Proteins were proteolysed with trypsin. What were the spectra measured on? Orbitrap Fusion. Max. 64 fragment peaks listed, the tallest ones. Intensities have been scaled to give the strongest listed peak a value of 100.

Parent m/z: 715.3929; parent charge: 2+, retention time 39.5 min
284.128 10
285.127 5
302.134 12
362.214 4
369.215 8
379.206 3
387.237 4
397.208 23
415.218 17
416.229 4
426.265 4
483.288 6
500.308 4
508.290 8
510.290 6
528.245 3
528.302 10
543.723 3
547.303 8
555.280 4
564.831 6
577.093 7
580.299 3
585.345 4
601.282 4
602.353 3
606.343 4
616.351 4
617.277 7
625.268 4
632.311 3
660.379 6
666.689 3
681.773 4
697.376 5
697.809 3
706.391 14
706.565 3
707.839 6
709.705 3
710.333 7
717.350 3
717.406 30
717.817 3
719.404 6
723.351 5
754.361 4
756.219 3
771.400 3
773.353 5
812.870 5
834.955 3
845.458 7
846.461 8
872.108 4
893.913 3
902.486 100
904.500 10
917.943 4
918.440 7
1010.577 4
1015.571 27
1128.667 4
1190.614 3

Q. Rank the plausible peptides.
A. EATIIGQGIGMALR
Posterior probability: 99%

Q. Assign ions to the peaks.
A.
- y5, 547.303
- y6, 660.379
- y7, 717.406
- y8, 845.458
- y9, 902.486
- y10, 1015.571
- y10(2+), 508.290
- y11(2+), 564.831
- b3, 302.134
- b4, 415.218
- b5, 528.302
- b4-18, 397.208
- b5-18, 510.290
- a5, 500.308
- prec-18(2+), 706.391

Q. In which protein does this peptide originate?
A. 3-methyl-2-oxobutanoate dehydrogenase (2-methylpropanoyl-transferring) (NU08_2756, A0A444VX33, Flavobacterium anhuiense), residues 525 to 538; number of other genes with the same peptide: 2.

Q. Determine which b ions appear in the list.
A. b3, b4 and b5.

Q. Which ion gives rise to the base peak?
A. At m/z 902.486 the ion is y9, which denotes the last 9 residues (GQGIGMALR), charge 1+.

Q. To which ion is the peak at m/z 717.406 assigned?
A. The signal at m/z 717.406 corresponds to y7, namely the last 7 residues (GIGMALR), charge 1+.